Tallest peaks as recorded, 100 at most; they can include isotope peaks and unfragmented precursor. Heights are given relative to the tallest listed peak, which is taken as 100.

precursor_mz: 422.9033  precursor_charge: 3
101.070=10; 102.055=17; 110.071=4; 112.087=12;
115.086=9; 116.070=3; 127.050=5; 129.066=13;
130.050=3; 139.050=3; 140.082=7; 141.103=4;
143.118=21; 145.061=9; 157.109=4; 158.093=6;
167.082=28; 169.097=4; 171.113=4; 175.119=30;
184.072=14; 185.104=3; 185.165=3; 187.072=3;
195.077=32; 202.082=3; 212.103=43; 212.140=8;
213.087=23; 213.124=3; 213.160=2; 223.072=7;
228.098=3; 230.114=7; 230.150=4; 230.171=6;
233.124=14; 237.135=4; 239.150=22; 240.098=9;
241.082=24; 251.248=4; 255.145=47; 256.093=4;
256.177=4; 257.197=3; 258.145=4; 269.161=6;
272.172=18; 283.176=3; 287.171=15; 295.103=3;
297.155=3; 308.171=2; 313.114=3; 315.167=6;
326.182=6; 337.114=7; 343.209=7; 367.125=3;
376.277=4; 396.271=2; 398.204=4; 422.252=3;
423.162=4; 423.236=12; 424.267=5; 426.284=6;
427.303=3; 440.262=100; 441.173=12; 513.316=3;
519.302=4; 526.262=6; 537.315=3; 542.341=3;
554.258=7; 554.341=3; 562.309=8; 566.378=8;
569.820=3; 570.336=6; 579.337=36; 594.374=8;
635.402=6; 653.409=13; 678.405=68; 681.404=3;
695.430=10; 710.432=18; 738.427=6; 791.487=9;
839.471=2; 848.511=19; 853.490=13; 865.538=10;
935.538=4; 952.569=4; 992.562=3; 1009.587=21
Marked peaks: 440.262 -> y_4, 678.405 -> y_6-NH3, 255.145 -> y_2-NH3, 579.337 -> y_5-NH3, 175.119 -> y_1, 241.082 -> b_2-NH3, 1009.587 -> y_10, 143.118 -> GI-CO internal, 848.511 -> y_8-NH3, 272.172 -> y_2, 102.055 -> Imm-E, 184.072 -> GSG-H2O internal, 441.173 -> b_5-H2O, 112.087 -> Imm-R-NH3, 101.070 -> a_1, 865.538 -> y_8, 695.430 -> y_6, 791.487 -> y_7-NH3, 240.098 -> b_2-H2O, 145.061 -> GS internal, 230.114 -> a_2, 554.258 -> b_6-H2O, 343.209 -> y_3, 158.093 -> y_1-NH3, 426.284 -> GIVR internal, 326.182 -> y_3-NH3, 315.167 -> GSGI internal, 127.050 -> GS-H2O internal, 424.267 -> VRPA internal, 258.145 -> SGI internal, 169.097 -> PA internal, 952.569 -> y_9, 141.103 -> PA-CO internal, 935.538 -> y_9-NH3, 171.113 -> GI internal, 256.177 -> VR internal, 157.109 -> y_1-H2O, 185.165 -> IV-CO internal, 187.072 -> EG internal, 992.562 -> y_10-NH3, 202.082 -> GSG internal, 569.820 -> y_11^2, 422.252 -> y_4-H2O, 213.160 -> IV internal
Possible identities:
* QEGSGIVRPAPR [99%]
Modified residues: none
Formula: C53H91N19O17
Theoretical neutral mass: 1265.6840 Da
Share of listed intensity explained: 58%
Organism: Mytilus galloprovincialis

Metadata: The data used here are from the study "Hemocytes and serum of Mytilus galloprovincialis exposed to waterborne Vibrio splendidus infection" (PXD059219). The sample analysed here came from Mytilus galloprovincialis. Conditions of this sample: run type: fraction series; material: hemocytes; tmt mix: 5 control and 5 Vibrio splendidus infected pools; fraction: high pH fraction 1. The protein sample was treated with trypsin for digestion. The measurements were made on LTQ Orbitrap Elite.